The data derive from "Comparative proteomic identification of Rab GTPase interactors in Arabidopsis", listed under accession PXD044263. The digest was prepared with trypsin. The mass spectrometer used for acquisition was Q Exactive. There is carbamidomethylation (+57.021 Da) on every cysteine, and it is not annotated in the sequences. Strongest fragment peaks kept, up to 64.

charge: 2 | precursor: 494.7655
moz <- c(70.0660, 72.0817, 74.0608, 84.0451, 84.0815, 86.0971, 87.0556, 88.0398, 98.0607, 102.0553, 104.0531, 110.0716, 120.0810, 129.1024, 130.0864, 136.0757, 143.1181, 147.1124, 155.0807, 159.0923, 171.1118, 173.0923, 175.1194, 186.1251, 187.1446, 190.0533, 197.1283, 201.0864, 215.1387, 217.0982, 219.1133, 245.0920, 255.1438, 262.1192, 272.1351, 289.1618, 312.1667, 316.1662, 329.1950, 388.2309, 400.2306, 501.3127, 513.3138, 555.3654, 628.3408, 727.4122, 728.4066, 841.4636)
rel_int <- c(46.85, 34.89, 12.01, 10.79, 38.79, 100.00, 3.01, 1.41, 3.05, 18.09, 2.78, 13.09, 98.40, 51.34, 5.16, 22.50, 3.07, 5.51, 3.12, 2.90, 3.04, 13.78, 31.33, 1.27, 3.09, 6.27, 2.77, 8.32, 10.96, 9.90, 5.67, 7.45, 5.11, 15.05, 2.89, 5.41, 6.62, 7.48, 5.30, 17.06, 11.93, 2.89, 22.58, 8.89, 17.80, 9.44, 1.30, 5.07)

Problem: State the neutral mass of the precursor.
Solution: Taking the proton mass 1.00728 off the m/z and then multiplying by 2 gives 987.516 Da.

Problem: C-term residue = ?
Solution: R (arginine).

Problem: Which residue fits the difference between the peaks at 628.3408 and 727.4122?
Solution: They sit 99.0714 apart, and that matches valine (V) (residue mass 99.0684).

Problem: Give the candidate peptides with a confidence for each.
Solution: FNVDLAGPR 99%

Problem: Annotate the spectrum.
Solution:
86.0971	imm L/I
120.0810	imm F
70.0660	imm P
72.0817	imm V
175.1194	y1
513.3138	y5
628.3408	y6
262.1192	b2
400.2306	y4
727.4122	y7
245.0920	b2-NH3
312.1667	y3-NH3
329.1950	y3
255.1438	y2-NH3
841.4636	y8
155.0807	internal-GP
87.0556	imm N
88.0398	imm D